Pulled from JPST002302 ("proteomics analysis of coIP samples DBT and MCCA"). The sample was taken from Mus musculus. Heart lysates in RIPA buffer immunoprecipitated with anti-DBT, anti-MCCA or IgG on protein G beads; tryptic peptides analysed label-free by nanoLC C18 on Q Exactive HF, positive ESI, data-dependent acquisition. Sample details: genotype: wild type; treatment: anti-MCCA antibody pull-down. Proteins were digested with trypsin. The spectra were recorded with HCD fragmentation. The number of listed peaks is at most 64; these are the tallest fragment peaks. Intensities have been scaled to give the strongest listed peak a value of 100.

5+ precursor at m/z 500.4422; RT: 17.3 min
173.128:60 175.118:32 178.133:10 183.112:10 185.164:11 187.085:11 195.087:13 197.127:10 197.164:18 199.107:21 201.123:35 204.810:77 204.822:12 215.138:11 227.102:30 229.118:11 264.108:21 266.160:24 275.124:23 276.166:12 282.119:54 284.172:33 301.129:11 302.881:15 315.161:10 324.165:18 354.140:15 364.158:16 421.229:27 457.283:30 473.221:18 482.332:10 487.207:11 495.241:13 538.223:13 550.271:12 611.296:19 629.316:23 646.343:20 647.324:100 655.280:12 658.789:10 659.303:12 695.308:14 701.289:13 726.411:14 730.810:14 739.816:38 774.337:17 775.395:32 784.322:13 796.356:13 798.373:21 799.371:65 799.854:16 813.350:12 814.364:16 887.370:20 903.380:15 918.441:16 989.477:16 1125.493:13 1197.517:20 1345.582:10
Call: LSGHPEFEAGNVHTDFIPQ[Deamidated]HHK - 90%
Modifications: deamidation on Q19; Molecular formula: C112H160N32O34; Backbone bonds with an ion: 6 of 21; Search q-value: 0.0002; Protein's organism: Mus musculus; Measured neutral mass: 2497.175 Da; Order taken from the database: L1-S2, G3-D15, F16-I17, H21-K22
Ion assignments: {"a2": 173.128, "b2-H2O": 183.112, "b2": 201.123, "internal-SGH-H2O": 264.108, "y2-H2O": 266.160, "internal-SGH": 282.119, "y2": 284.172, "y5^2+": 324.165, "internal-HTD": 354.140, "internal-HPE": 364.158, "y3": 421.229, "y4": 550.271, "y5": 647.324, "b15^2+": 796.356}